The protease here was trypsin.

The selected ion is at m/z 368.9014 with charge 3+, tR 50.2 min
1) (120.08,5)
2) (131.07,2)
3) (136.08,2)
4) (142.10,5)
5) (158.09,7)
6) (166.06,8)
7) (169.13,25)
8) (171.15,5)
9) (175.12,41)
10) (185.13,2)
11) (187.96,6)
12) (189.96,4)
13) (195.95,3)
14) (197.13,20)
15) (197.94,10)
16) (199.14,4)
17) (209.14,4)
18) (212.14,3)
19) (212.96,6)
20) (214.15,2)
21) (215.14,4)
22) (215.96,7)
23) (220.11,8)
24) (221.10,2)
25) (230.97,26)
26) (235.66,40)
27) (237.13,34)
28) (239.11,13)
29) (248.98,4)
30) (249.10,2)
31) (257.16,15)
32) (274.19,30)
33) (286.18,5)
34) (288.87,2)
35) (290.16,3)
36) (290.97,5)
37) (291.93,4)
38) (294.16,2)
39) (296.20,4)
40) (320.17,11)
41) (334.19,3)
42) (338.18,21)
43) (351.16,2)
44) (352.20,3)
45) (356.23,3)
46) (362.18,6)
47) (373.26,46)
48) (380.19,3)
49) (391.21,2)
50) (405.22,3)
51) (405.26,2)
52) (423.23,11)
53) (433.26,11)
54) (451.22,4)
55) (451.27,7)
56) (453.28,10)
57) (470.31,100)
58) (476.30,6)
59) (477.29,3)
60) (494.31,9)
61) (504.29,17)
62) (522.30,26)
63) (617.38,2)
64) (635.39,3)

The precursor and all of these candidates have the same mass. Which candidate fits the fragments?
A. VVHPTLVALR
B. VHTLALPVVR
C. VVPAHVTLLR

Select B (VHTLALPVVR). Matched b and y fragment ions: 3 for A, 10 for B and 4 for C.

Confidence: 0.99
Marked peaks:
175.12	y1
274.19	y2
373.26	y3
470.31	y4
235.66	y4²⁺
237.13	b2
338.18	b3
451.27	b4
522.30	b5
635.39	b6
158.09	y1-NH3
257.16	y2-NH3
356.23	y3-NH3
453.28	y4-NH3
494.31	y9-H2O²⁺
320.17	b3-H2O
433.26	b4-H2O
504.29	b5-H2O
617.38	b6-H2O
209.14	a2
169.13	internal PV-CO
171.15	internal VV-CO
185.13	internal LA
197.13	internal PV
199.14	internal VV
215.14	internal TL
221.10	internal HT-H2O
239.11	internal HT
286.18	internal TLA
296.20	internal PVV
334.19	internal HTL-H2O
352.20	internal HTL